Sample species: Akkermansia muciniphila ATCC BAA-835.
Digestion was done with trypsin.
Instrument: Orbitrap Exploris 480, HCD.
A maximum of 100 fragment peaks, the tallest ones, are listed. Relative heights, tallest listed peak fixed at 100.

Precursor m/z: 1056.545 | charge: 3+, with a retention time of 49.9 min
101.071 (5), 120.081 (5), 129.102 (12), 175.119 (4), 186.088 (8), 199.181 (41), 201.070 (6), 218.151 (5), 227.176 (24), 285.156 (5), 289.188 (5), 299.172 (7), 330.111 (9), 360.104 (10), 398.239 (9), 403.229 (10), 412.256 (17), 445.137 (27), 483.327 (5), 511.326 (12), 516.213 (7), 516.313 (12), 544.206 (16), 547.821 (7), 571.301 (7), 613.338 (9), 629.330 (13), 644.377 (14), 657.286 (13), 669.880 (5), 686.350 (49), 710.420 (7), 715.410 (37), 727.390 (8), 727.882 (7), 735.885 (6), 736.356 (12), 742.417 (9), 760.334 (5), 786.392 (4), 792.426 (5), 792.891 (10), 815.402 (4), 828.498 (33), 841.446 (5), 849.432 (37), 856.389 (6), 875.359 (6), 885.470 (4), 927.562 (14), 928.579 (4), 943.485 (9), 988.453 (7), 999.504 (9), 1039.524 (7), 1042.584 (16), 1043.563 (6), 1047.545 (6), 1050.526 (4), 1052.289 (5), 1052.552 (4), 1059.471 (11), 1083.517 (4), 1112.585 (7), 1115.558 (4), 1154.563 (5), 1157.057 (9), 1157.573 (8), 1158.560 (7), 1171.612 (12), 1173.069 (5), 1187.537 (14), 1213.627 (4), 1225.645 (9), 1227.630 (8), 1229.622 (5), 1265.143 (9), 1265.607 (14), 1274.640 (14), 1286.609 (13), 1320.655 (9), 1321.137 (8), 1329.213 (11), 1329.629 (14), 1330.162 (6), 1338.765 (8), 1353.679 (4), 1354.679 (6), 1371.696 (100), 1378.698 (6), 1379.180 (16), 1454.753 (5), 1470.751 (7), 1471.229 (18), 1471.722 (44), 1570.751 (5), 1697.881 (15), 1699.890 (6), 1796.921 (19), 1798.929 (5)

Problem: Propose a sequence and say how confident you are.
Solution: IIGQVQAIDRMIDEDVPCEDVLAQLNAAK, firm, 99%

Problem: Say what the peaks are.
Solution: {"immonium Q": 101.07, "y1-H2O": 129.10, "int. GQ": 186.09, "a2": 199.18, "int. PC": 201.07, "y2": 218.15, "b2": 227.18, "int. GQV": 285.16, "y3": 289.19, "int. IGQ": 299.17, "int. PCE": 330.11, "int. DED": 360.10, "int. IGQV": 398.24, "y4": 403.23, "b4": 412.26, "int. PCED": 445.14, "a5": 483.33, "b5": 511.33, "y5": 516.31, "int. PCEDV": 544.21, "b10 2+": 547.82, "b11 2+": 613.34, "y6": 644.38, "b12 2+": 669.88, "y13 2+": 686.35, "b7": 710.42, "y7": 715.41, "b13 2+": 727.39, "y14 2+": 735.89, "y8": 828.50, "b15 2+": 849.43, "y9": 927.56, "y10": 1042.58, "p-H2O 3+": 1050.53, "y20 2+": 1115.56, "y11": 1171.61, "y21 2+": 1173.07, "y22 2+": 1229.62, "y23 2+": 1265.14, "y12": 1274.64, "y24-NH3 2+": 1320.66, "b12": 1338.77, "y13-H2O": 1353.68, "y13-NH3": 1354.68, "y13": 1371.70, "y25 2+": 1378.70, "y14": 1470.75, "y27 2+": 1471.23, "y27 2+ isotope": 1471.72, "b15": 1697.88, "b16": 1796.92}

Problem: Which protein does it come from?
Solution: Metal-sensitive transcriptional repressor (Amuc_1838, B2UN44), residues 17 to 45.